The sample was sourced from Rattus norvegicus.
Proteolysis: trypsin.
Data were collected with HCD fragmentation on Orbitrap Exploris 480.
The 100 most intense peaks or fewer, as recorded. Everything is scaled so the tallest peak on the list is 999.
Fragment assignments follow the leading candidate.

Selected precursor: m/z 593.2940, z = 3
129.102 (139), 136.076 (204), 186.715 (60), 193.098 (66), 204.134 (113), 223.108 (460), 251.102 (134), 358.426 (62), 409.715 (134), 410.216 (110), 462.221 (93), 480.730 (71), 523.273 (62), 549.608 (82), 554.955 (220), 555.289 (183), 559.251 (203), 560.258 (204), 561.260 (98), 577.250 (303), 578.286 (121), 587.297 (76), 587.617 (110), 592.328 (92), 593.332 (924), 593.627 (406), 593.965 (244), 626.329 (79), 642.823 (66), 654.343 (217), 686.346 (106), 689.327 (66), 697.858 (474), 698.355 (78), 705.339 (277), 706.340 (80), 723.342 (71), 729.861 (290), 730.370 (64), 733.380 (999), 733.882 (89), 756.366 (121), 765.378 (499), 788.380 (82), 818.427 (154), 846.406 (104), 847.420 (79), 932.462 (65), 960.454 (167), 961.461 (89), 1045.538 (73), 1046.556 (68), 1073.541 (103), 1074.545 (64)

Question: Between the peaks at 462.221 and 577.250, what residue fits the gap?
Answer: The spacing comes out at 115.029. That corresponds to aspartate (D), residue mass 115.027.

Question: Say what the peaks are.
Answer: 129.102 [y1-H2O] | 136.076 [Y immonium] | 204.134 [y2] | 409.715 [y7^2] | 410.216 [y7^2 13C] | 462.221 [y4] | 480.730 [b8^2] | 554.955 [y14^3] | 555.289 [y14^3 13C] | 577.250 [y5] | 587.297 [prec-H2O^3] | 587.617 [prec-NH3^3] | 626.329 [b5] | 705.339 [y6] | 706.340 [y6 13C] | 723.342 [b12^2] | 818.427 [y7] | 846.406 [b7] | 932.462 [y8] | 960.454 [b8] | 961.461 [b8 13C] | 1045.538 [a9] | 1073.541 [b9] | 1074.545 [b9 13C]

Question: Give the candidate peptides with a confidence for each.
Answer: DKRPEGYNLKDEEGK (99%)